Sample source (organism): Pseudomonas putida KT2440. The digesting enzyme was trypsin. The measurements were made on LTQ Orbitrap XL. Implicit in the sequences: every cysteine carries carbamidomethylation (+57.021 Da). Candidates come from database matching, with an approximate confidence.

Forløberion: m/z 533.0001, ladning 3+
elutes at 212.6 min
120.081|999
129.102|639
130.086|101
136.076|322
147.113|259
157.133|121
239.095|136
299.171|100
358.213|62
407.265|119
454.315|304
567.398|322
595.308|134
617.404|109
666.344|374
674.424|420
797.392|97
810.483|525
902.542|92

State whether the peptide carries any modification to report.
None to report.

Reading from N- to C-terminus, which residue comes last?
K (lysine).

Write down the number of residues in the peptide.
14 residues long.

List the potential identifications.
LRLALQDLGPIFIK (prob. 99%)

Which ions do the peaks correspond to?
immonium F 120.081, y1-H2O 129.102, y1-NH3 130.086, y1 147.113, internal PIF 358.213, y3 407.265, b4 454.315, b5 567.398, y5 617.404, y6 674.424, b7 810.483, y8 902.542
Probably mixed in: LNAIEQMMAFETAK/3 at m/z 532.93, with b3 299.171, y5 595.308, y6 666.344, y7 797.392